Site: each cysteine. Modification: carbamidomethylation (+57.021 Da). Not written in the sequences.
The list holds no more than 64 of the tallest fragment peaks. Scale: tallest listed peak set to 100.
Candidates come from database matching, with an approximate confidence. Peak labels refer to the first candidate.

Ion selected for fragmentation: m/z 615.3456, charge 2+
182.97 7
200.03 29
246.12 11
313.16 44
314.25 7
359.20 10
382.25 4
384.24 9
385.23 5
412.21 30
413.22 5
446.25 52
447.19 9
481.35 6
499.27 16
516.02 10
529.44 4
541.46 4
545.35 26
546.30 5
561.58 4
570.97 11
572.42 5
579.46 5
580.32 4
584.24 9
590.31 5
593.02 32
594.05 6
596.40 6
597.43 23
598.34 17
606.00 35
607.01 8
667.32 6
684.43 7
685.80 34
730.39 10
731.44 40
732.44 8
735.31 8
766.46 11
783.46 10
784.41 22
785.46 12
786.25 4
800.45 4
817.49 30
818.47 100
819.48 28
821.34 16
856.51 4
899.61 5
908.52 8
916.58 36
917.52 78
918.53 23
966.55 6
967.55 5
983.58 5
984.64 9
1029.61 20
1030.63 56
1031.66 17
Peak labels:
246.12 y2 +AR
359.20 y3 +I
446.25 y4 +S
545.35 y5 +V
731.44 y7 +N[+0.9840]A
818.47 y8 +S
917.52 y9 +V
1030.63 y10 +I
516.02 y10^2
200.03 b2 +AQ
313.16 b3 +I
412.21 b4 +V
499.27 b5 +S
784.41 b8 +N[+0.9840]AV
984.64 b10 +SI
800.45 y8-18
899.61 y9-18
570.97 y11-18^2
182.97 b2-17
481.35 b5-18
596.40 b6-18
667.32 b7-18
766.46 b8-18
966.55 b10-18
384.24 a4
606.00 p-18^2
413.22 b4 isotope
447.19 y4 isotope
546.30 y5 isotope
732.44 y7 isotope
785.46 b8 isotope
819.48 y8 isotope
918.53 y9 isotope
1031.66 y10 isotope
Interpretation: AQIVSN[+0.9840]AVSIAR, probability 0.98
Modified residues: deamidation on N6 | Calculated mass: 1228.6776 Da | Precursor error: -0.7 ppm | Explained intensity: 69% | Cleavages seen: 8 of 11 | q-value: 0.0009 | Species: Thermaerobacillus caldiproteolyticus | Precursor neutral mass: 1228.677 Da | Order not fixed by the main ion series: A1-Q2, N6-A7, A11-R12

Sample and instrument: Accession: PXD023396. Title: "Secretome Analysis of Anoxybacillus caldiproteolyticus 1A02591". Sample source (organism): Thermaerobacillus caldiproteolyticus. Conditions of this sample: strain: 1A02591; material: culture supernatant (secretome); medium: casein medium (0.3% casein, 0.2% yeast extract, artificial seawater, pH 7.5); time: 12 h growth at 55°C; extract: TCA/acetone precipitated proteins, trypsin digest; genome: JAEILW000000000. Cleavage enzyme: trypsin. Measured on LTQ Orbitrap Elite (CID). Fragment masses are of low resolution, good to about 0.5 m/z.